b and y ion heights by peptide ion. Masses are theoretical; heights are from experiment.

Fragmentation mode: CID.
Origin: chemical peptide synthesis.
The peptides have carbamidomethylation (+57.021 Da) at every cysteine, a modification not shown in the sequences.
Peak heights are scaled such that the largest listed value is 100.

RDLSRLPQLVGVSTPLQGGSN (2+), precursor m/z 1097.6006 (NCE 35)
385.219 3 b_3
462.194 6 y_5
472.251 8 b_4
575.278 3 y_6
589.854 1 b_10++
618.365 8 b_11++
628.353 25 b_5
672.331 48 y_7
711.415 7 b_13++
741.437 18 b_6
761.939 14 b_14++
773.379 10 y_8
810.465 2 b_15++
838.489 6 b_7
860.411 11 y_9
867.007 20 b_16++
905.495 12 y_18++
931.036 49 b_17++
959.479 33 y_10
959.547 33 b_18++
966.548 26 b_8
988.058 34 b_19++
1016.501 30 y_11
1019.550 6 y_20++
1031.574 100 b_20++
1079.632 59 b_9
1115.569 8 y_12
1178.700 19 b_10
1228.653 7 y_13
1235.722 11 b_11
1334.790 14 b_12
1421.822 6 b_13
1453.765 28 y_15
1522.870 5 b_14
1566.849 8 y_16
1619.923 1 b_15
1722.950 5 y_17
1733.007 2 b_16
1809.982 5 y_18
1861.065 1 b_17
1923.066 77 y_19

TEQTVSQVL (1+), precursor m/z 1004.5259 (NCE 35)
359.156 3 b_3
359.229 3 y_3
446.261 2 y_4
460.204 1 b_4
545.329 3 y_5
559.272 14 b_5
646.304 5 b_6
646.377 5 y_6
774.363 22 b_7
774.436 22 y_7
873.431 100 b_8
903.478 1 y_8

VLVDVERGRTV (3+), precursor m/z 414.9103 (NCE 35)
118.086 1 y_1
188.121 1 y_3++
213.160 8 b_2
219.134 1 y_2
294.682 1 y_5++
312.228 1 b_3
359.204 1 y_6++
375.235 1 y_3
406.237 3 b_7++
408.738 2 y_7++
427.255 1 b_4
432.257 1 y_4
434.748 1 b_8++
466.251 7 y_8++
515.786 100 y_9++
526.324 1 b_5
563.322 2 b_10++
572.328 17 y_10++
588.358 1 y_5
655.366 1 b_6
717.400 1 y_6
811.467 1 b_7

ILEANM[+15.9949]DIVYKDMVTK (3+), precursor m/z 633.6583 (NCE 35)
227.175 6 b_2
248.160 1 y_2
297.152 1 y_5++
347.229 1 y_3
356.218 2 b_3
361.199 1 y_6++
427.255 4 b_4
478.269 2 y_4
492.265 2 y_8++
541.298 3 b_5
548.807 2 y_9++
593.296 1 y_5
606.321 6 y_10++
679.838 1 y_11++
688.333 1 b_6
711.353 1 b_12++
721.391 1 y_6
736.860 9 y_12++
772.378 20 y_13++
776.873 1 b_13++
803.360 1 b_7
826.407 1 b_14++
836.900 100 y_14++
884.455 1 y_7
893.442 11 y_15++
916.444 1 b_8
983.523 1 y_8
1015.513 1 b_9
1096.607 1 y_9
1178.576 1 b_10
1211.634 1 y_10

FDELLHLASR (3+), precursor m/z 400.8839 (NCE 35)
175.119 3 y_1
223.640 1 y_4++
262.151 2 y_2
263.103 22 b_2
292.169 13 y_5++
333.188 7 y_3
348.711 18 y_6++
378.190 5 b_6++
392.145 4 b_3
405.253 1 y_7++
434.732 1 b_7++
446.272 10 y_4
469.775 100 y_8++
470.250 100 b_8++
505.229 2 b_4
527.288 54 y_9++
583.331 4 y_5
618.313 1 b_5
696.415 1 y_6
755.372 1 b_6
809.499 1 y_7
868.456 1 b_7

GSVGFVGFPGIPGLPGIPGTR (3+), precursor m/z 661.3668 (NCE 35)
215.624 1 y_4++
244.129 6 b_3
272.166 1 y_5++
276.167 1 y_2
301.151 1 b_4
333.188 1 y_3
349.203 39 y_7++
405.745 2 y_8++
430.241 35 y_4
434.256 1 y_9++
448.219 7 b_5
482.782 48 y_10++
543.325 4 y_5
547.287 16 b_6
567.835 3 y_12++
600.346 5 y_6
604.309 7 b_7
616.362 64 y_13++
689.896 8 y_14++
697.399 100 y_7
718.406 38 y_15++
751.377 18 b_8
767.941 27 y_16++
810.483 2 y_8
841.475 8 y_17++
848.430 3 b_9
867.505 3 y_9
869.986 38 y_18++
905.452 3 b_10
919.520 1 y_19++
964.557 17 y_10
1018.536 49 b_11
1077.641 2 y_11
1134.663 1 y_12
1172.610 13 b_13
1231.716 1 y_13
1285.694 18 b_14
1439.768 1 b_16